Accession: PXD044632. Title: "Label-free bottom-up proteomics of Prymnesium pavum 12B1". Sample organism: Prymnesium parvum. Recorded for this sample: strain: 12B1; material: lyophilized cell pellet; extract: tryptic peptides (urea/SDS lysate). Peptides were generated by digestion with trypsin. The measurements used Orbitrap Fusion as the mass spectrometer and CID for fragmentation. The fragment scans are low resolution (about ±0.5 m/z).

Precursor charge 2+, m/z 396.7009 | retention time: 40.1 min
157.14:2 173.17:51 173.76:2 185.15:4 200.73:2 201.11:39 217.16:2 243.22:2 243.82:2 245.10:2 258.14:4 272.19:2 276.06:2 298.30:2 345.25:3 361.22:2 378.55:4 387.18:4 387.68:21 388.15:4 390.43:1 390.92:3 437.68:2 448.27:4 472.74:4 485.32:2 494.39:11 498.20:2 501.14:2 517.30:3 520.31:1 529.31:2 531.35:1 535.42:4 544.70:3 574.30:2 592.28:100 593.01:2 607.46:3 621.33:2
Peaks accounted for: 592.28: y5, 173.17: a2, 201.11: b2, 387.68: parent-H2O(2+), 535.42: y4, 258.14: b3, 448.27: y3, 345.25: b4, 517.30: y4-H2O, 361.22: y2, 157.14: y1-H2O
Putative IDs:
* SLGSSWR | 95%
PTMs: none; Elemental formula: C34H53N11O11; Mass error: -6.7 ppm; Intensity explained: 75%; Stretches of unproven order: S1-L2, W6-R7